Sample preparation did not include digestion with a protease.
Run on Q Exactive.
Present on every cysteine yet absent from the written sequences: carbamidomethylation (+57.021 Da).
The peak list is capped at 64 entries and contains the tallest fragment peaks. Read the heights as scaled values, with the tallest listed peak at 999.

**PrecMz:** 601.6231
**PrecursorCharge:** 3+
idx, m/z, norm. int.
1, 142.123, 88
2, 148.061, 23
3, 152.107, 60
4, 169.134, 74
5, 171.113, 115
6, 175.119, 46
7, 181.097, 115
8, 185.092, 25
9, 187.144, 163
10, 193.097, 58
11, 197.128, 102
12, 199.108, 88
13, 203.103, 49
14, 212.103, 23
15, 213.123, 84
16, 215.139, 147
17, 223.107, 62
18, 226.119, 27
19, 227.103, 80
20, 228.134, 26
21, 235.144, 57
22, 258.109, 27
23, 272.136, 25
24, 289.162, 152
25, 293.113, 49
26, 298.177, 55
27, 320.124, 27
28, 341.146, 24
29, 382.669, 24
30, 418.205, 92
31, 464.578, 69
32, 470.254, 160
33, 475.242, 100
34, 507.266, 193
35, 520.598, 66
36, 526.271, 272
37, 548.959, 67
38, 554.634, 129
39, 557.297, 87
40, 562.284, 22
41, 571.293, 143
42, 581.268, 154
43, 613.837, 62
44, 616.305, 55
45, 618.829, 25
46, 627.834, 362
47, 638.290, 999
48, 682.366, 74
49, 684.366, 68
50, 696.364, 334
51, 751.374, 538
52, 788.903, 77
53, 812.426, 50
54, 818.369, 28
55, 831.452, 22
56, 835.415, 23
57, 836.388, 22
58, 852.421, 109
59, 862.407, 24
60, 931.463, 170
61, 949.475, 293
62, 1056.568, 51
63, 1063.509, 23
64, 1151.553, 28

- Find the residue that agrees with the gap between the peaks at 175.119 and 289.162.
  The gap amounts to 114.043; the matching residue is asparagine (N) at residue mass 114.043.

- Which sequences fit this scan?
    LTTSSYSNPTIGYENR - 99%

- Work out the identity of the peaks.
  y5 638.290
y6 751.374
y8 949.475
y8-H2O 931.463
a2 187.144
y4 581.268
y2 289.162
b2 215.139
int IG 171.113
int PT-H2O 181.097
y7 852.421
b2-H2O 197.128
y8²⁺ 475.242
y3 418.205
int PT 199.108
b3-H2O 298.177
int TT 203.103
int YE 293.113
y1 175.119
int TT-H2O 185.092
y2-NH3 272.136
y9 1063.509
int NP 212.103

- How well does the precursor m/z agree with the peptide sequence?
  With a calculated m/z of 601.6234, the error comes to -0.4 ppm.